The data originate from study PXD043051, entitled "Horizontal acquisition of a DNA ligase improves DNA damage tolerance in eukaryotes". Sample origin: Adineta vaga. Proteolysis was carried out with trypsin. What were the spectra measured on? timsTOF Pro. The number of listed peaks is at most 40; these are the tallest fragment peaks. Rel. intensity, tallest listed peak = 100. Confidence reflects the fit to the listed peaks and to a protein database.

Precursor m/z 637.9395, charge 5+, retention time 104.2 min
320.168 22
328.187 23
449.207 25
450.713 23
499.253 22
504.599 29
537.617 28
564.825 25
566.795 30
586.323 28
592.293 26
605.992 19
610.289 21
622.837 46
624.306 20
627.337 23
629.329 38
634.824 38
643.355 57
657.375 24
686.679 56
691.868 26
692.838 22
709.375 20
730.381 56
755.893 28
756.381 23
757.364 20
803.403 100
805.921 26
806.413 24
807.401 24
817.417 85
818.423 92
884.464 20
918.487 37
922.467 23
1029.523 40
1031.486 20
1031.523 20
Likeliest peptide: REIEKQEFALHEVYAVDVLVSSGEGKPR
Confidence: good, 90%
Alternative assignments: none
PTMs: none | Elemental formula: C141H225N39O45 | Theoretical neutral mass: 3184.6517 Da | Mass error: +3.0 ppm | Matched intensity: 39% | Bond coverage: 9 of 27 | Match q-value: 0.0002 | Measured neutral mass: 3184.661 Da | Stretches of unproven order: R1-F8, A9-L10, H11-E12, V13-A15, V16-D17, V18-V20, E24-R28
Fragment ions:
817.42  y8
643.36  y6
730.38  y7
686.68  b17+++
622.84  b10++
1029.52  b17++
586.32  y5
755.89  b12++
564.83  y11++
449.21  int. YAVD
328.19  int. DVL
922.47  b15++
709.38  y20+++